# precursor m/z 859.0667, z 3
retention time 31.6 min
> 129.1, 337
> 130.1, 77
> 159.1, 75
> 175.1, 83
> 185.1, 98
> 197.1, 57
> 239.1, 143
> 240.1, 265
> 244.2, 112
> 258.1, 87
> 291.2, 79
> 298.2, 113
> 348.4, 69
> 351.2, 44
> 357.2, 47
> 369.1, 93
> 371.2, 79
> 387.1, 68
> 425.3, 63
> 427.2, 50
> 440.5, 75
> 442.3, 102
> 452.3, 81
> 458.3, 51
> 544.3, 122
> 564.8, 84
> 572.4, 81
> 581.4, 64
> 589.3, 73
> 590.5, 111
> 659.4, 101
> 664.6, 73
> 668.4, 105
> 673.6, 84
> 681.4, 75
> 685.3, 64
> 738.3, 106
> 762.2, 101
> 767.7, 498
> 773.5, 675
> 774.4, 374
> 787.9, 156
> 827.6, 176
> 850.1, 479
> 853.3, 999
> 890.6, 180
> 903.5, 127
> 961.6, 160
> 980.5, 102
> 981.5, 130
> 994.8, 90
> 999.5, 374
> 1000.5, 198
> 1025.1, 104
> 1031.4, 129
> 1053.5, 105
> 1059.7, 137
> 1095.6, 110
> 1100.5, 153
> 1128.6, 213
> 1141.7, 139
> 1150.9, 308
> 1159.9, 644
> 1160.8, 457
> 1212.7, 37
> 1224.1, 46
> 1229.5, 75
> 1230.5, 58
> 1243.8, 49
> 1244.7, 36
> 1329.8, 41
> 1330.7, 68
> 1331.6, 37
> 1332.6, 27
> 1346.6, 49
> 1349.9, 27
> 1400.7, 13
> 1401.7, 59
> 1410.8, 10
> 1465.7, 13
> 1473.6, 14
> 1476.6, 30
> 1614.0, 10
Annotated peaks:
ion	m/z
y18^2	1159.9
y6	774.4
b8	999.5
b2-H2O	240.1
b8 M+1	1000.5
b9	1100.5
y16^2	1059.7
b8-H2O	981.5
y8	1031.4
y7	903.5
y11^2	738.3
y5	659.4
b3-H2O	369.1
y15^2	994.8
b2	258.1
y1	175.1
y4	572.4
y7^2	452.3
W immonium	159.1
b3	387.1
y3	425.3
b4	458.3
y19^2	1224.1
Putative peptide: EKEAEHFKTWEEQEDSFHLR [0.95]
Modifications: none | Formula: C114H163N31O38 | Error: +0.3 ppm | Bond coverage: 14 of 19 | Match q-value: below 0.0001 | Protein match: Splicing factor Cactin (Cactin, Q9CS00) | Precursor neutral mass: 2574.178 Da

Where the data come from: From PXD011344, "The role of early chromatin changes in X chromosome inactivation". The sample comes from Mus musculus. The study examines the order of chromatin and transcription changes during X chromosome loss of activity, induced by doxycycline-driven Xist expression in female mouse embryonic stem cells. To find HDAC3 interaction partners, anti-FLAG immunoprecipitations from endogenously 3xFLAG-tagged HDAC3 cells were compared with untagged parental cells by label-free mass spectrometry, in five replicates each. Conditions of this sample: strain: TX1072 female embryonic stem cell line or derived clone; material: embryonic stem cell nuclear extract; extract: anti-FLAG immunoprecipitation, on-bead digest. Digest: trypsin. Acquired on Orbitrap Fusion with HCD. Fragment m/z values are accurate only to about 0.5.